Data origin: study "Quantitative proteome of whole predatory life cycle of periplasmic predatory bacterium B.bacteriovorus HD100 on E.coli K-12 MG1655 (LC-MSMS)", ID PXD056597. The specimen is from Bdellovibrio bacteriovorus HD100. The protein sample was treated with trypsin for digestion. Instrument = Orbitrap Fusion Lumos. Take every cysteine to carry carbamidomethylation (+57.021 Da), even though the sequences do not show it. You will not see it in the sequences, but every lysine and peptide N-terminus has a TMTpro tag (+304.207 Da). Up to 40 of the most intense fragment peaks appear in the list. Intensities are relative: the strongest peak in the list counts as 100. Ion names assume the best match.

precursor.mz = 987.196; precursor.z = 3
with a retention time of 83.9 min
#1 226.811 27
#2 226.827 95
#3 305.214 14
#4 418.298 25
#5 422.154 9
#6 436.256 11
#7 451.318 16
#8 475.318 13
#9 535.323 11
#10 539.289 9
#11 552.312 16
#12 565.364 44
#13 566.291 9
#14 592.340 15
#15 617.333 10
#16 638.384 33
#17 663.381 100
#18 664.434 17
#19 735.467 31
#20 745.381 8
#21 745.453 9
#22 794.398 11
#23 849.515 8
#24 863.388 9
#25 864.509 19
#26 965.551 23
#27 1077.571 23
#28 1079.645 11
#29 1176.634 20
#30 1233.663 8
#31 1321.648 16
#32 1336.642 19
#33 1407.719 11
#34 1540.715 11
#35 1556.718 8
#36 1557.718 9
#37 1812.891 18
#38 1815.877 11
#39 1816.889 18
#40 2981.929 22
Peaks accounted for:
| m/z | ion |
|---|---|
| 305.214 | cleaved tag |
| 422.154 | internal-YEE |
| 436.256 | b1+ |
| 451.318 | y1+ |
| 535.323 | b2+ |
| 565.364 | y2+ |
| 592.340 | b3+ |
| 663.381 | b4+ |
| 664.434 | y3+ |
| 735.467 | y4+ |
| 864.509 | y5+ |
| 965.551 | y6+ |
| 1077.571 | b8+ |
| 1176.634 | b9+ |
| 1233.663 | b10+ |
Top candidate: MVGAPPGYVGYEEGGLLTEAVNK - confident
Modifications: only the fixed ones
Formula: C121[13C]14H213N27[15N]4O40S
Monoisotopic mass: 2958.5658 Da
Matched intensity: 45%
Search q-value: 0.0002
Protein: ATP-dependent Clp protease subunit (clpA, Q6MNG8)
Organism: Bdellovibrio bacteriovorus
Stretches of unproven order: P5-Y8, Y11-L17